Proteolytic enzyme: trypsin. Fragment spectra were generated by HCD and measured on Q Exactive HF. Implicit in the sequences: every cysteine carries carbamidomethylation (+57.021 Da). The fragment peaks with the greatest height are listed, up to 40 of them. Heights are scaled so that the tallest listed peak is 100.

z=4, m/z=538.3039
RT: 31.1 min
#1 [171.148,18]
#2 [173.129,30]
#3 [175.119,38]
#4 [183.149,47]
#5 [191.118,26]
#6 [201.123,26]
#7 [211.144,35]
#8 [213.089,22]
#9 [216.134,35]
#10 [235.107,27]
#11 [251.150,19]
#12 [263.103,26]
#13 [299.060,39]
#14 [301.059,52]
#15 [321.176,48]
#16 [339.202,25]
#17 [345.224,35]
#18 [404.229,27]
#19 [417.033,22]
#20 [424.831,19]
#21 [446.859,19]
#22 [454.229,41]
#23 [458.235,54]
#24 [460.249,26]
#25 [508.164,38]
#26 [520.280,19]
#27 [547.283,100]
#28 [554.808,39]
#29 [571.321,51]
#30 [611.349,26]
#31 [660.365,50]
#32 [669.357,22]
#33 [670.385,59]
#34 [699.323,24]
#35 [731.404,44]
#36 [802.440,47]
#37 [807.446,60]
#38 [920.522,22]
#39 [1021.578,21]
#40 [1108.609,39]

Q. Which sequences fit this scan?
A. LSKPLQDFLSTLHVIHSSK - confident

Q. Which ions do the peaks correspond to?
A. 807.446 y7; 670.385 y6; 458.235 y4; 571.321 y5; 321.176 y3; 454.229 int(PLQD); 1108.609 y10; 554.808 y10(2+); 216.134 y2-H2O; 173.129 a2; 404.229 y7(2+); 201.123 b2; 611.349 y11(2+); 339.202 int(PLQ); 920.522 y8; 1021.578 y9